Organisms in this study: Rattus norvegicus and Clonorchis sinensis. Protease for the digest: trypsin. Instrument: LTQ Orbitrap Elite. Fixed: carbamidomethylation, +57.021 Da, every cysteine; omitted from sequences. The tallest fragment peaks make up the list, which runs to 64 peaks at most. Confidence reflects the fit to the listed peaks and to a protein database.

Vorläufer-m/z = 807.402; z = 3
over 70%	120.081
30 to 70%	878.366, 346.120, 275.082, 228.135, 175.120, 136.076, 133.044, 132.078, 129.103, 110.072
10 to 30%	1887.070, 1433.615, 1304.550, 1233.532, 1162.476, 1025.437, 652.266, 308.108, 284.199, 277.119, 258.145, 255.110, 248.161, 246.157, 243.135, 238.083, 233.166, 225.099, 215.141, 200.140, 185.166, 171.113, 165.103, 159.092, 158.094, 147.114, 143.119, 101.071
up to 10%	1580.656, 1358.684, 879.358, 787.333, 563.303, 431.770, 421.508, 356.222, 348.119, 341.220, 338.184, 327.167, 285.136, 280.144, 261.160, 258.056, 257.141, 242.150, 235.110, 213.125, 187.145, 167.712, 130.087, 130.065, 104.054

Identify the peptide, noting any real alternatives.
SGINLLELFEAAHFPEWMCR [99%]

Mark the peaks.
M immonium at 104.054, H immonium at 110.072, F immonium at 120.081, C(cam) immonium at 133.044, y1-NH3 at 158.094, W immonium at 159.092, y1 at 175.120, b3 at 258.145, int. INL at 341.220, y4 at 652.266, y6 at 878.366, y7 at 1025.437, y8 at 1162.476, y9 at 1233.532, y10 at 1304.550, y11 at 1433.615, y12 at 1580.656

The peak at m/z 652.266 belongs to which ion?
m/z 652.266 is due to y4, that is, the last 4 residues (WMCR), charge 1+.